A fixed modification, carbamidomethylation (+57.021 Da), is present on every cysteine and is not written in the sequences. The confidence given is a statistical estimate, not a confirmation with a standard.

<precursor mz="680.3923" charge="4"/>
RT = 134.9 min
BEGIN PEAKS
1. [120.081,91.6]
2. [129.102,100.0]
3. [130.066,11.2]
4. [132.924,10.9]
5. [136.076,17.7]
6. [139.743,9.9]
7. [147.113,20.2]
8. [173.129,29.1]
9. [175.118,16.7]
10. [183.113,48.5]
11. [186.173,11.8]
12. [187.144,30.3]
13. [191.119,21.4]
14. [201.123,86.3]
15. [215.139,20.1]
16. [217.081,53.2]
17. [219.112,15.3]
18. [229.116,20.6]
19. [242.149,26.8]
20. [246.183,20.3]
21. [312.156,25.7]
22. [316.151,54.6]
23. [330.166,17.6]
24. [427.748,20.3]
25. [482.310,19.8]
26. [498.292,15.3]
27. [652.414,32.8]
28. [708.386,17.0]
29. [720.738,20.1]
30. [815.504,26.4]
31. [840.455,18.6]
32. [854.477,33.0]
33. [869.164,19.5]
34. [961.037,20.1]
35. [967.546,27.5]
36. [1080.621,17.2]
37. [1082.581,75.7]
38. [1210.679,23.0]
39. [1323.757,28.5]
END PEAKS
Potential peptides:
- ISEVLQKLQNEILKDLSDGIHVVK (99%)
Modifications: none
Backbone bonds with an ion: 15 of 23
Protein: Cytoskeleton-associated protein 4 (CKAP4, Q07065)
Measured neutral mass: 2717.540 Da
Matched peaks:
m/z 147.11: y1
m/z 246.18: y2
m/z 173.13: y3^2
m/z 482.31: y4
m/z 652.41: y6
m/z 854.48: y8
m/z 427.75: y8^2
m/z 967.55: y9
m/z 1082.58: y10
m/z 1210.68: y11
m/z 1323.76: y12
m/z 840.46: y15^2
m/z 961.04: y17^2
m/z 869.16: y23^3
m/z 201.12: b2
m/z 330.17: b3
m/z 129.10: y1-H2O
m/z 1080.62: y19-NH3^2
m/z 183.11: b2-H2O
m/z 312.16: b3-H2O
m/z 217.08: internal SE
m/z 229.12: internal EV
m/z 242.15: internal LQ
m/z 316.15: internal SEV

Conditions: Biological source: Homo sapiens. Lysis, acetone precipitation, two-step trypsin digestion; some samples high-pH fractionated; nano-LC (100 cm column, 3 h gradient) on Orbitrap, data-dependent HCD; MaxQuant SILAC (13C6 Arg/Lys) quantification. Recorded for this sample: strain: HCA2-hTert; material: primary fibroblasts; genotype: ATG5 knockout; treatment: heavy SILAC labeling (13C6 Arg, 13C6 Lys); time: 0 days of labeling; medium: SILAC MEM with 15% dialyzed FBS; setting: confluent quiescent culture. Proteolytic enzyme: trypsin. Fragmentation used: HCD.